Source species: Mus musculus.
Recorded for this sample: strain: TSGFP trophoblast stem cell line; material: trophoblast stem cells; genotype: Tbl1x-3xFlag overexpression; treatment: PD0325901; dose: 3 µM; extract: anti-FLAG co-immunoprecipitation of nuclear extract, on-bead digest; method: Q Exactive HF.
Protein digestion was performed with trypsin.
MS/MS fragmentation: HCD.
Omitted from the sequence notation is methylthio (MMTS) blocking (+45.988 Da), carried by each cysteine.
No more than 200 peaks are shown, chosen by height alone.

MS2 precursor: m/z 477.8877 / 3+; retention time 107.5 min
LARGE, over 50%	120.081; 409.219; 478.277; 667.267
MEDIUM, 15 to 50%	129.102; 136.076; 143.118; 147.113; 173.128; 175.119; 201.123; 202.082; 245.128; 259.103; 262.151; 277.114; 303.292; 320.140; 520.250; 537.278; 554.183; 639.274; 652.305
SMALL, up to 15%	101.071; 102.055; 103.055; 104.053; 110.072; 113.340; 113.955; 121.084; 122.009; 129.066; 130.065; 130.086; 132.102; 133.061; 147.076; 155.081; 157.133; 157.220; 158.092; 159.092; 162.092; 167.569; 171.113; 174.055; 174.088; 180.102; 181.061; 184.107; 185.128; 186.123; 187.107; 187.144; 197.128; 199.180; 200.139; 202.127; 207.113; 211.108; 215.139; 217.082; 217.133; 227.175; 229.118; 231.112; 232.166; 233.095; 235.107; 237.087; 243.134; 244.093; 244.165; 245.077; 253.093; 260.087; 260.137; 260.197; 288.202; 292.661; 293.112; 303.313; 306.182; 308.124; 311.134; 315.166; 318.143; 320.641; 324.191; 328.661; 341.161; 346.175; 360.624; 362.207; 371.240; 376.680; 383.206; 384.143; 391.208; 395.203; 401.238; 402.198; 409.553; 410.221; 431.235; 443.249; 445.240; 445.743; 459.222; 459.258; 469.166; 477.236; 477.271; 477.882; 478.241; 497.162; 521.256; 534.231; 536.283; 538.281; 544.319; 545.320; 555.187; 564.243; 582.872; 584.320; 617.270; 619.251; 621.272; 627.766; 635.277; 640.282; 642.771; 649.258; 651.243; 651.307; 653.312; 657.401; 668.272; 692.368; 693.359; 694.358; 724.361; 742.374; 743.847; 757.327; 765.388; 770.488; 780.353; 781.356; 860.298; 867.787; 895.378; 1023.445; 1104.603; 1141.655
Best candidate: DEDHGILDQFSR - 0.99
PTMs: none
Molecular formula: C60H90N18O23
Precursor error: -0.9 ppm
Order not shown by the fragments: D1-E2, D3-H4
Interpreted peaks: 101.07 immonium Q, 102.06 immonium E, 110.07 immonium H, 120.08 immonium F, 121.08 immonium F iso1, 143.12 GI-28 internal, 158.09 y1-17, 171.11 GI internal, 175.12 y1, 199.18 IL-28 internal, 201.12 LD-28 internal, 202.13 LD-28 internal iso1, 207.11 FS-28 internal, 217.08 a2, 227.18 IL internal, 229.12 LD internal, 235.11 FS internal, 244.09 DQ internal, 245.08 b2, 245.13 y2-17, 253.09 DH internal, 260.14 y4-18(2+), 262.15 y2, 318.14 y5-17(2+), 391.21 y3-18, 409.22 y3, 410.22 y3 iso1, 469.17 a4, 497.16 b4, 520.25 y4-17, 521.26 y4-17 iso1, 537.28 y4, 538.28 y4 iso1, 554.18 b5, 555.19 b5 iso1, 635.28 y5-17, 639.27 a6, 640.28 a6 iso1, 649.26 b6-18, 652.31 y5, 653.31 y5 iso1, 667.27 b6, 668.27 b6 iso1, 765.39 y6, 780.35 b7, 781.36 b7 iso1, 895.38 b8, 1023.45 b9